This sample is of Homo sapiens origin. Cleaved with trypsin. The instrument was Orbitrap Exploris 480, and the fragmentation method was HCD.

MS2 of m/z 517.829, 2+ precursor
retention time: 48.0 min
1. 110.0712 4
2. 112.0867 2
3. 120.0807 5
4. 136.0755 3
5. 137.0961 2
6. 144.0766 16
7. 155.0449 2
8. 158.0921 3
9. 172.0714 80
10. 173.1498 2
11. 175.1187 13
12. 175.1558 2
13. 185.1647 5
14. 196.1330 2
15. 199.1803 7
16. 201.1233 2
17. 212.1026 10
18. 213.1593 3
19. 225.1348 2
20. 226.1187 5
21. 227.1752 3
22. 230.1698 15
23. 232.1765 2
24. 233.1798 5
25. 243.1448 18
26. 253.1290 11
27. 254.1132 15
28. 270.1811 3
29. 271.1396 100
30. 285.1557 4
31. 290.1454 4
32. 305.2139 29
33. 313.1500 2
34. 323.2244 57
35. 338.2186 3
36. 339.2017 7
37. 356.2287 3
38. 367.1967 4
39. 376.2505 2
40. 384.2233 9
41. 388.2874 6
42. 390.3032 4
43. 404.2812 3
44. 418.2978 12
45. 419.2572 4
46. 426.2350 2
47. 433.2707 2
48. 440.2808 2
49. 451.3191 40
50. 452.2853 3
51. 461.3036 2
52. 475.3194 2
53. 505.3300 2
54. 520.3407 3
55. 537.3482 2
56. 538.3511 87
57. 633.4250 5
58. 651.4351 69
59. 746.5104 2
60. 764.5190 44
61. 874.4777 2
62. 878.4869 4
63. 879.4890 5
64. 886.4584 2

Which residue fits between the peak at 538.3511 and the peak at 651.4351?
A residue mass of 113.0841, that of leucine or isoleucine (L/I), matches the observed gap of 113.0840.

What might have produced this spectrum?
NGVILSK[TMTpro]
Match probability: 98%

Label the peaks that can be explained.
271.1396: b3, 538.3511: y2, 172.0714: b2, 651.4351: y3, 764.5190: y4, 451.3191: y1, 305.2139: whole tag, 243.1448: a3, 144.0766: a2, 254.1132: b3-NH3, 253.1290: b3-H2O, 384.2233: b4, 199.1803: internal-IL-CO, 185.1647: internal-VI-CO, 633.4250: y3-H2O, 367.1967: b4-NH3, 520.3407: y2-H2O, 213.1593: internal-VI, 227.1752: internal-IL, 270.1811: internal-GVI, 356.2287: a4, 746.5104: y4-H2O, 155.0449: b2-NH3, 201.1233: internal-LS

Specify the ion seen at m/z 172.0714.
m/z 172.0714, ion b2, the first 2 residues (NG), charge 1+.

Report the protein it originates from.
Transgelin (TAGLN, Q01995), residues 58 to 64.

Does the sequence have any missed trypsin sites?
Zero missed sites.